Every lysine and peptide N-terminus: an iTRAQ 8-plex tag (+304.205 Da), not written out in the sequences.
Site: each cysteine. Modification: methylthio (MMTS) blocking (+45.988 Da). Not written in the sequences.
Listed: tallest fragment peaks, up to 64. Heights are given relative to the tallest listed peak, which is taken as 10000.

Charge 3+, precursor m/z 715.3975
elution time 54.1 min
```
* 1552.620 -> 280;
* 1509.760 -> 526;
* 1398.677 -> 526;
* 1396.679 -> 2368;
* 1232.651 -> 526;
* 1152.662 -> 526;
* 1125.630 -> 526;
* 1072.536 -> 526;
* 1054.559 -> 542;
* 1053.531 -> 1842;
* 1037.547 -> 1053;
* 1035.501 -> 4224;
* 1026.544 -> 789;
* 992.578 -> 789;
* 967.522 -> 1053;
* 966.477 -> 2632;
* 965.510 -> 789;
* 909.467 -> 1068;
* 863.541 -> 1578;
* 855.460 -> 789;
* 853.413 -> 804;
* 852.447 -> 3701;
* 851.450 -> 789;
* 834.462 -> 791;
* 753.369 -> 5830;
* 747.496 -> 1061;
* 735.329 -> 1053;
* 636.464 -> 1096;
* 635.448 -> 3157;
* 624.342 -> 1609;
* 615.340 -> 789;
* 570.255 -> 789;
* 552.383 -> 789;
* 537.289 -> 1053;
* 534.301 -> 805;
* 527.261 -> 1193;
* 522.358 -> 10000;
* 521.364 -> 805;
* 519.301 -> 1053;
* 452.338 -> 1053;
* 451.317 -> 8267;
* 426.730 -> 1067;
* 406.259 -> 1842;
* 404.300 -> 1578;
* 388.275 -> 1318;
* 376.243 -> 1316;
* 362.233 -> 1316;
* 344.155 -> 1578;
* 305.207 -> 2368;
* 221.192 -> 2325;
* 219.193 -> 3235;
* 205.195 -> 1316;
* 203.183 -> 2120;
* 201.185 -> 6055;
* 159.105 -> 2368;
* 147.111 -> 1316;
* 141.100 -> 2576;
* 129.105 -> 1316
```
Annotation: 451.317 is y1 +K, 522.358 is y2 +A, 635.448 is y3 +I, 863.541 is y5 +DL, 992.578 is y6 +E, 406.259 is b1 +T, 624.342 is b3 +MS, 753.369 is b4 +E, 852.447 is b5 +V, 909.467 is b6 +G, 966.477 is b7 +G, 1053.531 is b8 +S, 1396.679 is b11 +VED, 1509.760 is b12 +L, 1035.501 is b8-18
Candidates, best first:
1. TMSEVGGSVEDLIAK [99%]
Matched intensity: 47%
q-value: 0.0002
Protein: Cathepsin D (CTSD, P07339)
Position in protein: 35-49
Precursor neutral mass: 2143.171 Da
Order not fixed by the main ion series: M2-S3

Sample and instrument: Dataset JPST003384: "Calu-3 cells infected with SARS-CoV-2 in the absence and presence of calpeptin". Taxon: Homo sapiens. The proteins were cleaved with trypsin. Instrument of acquisition: TripleTOF 5600.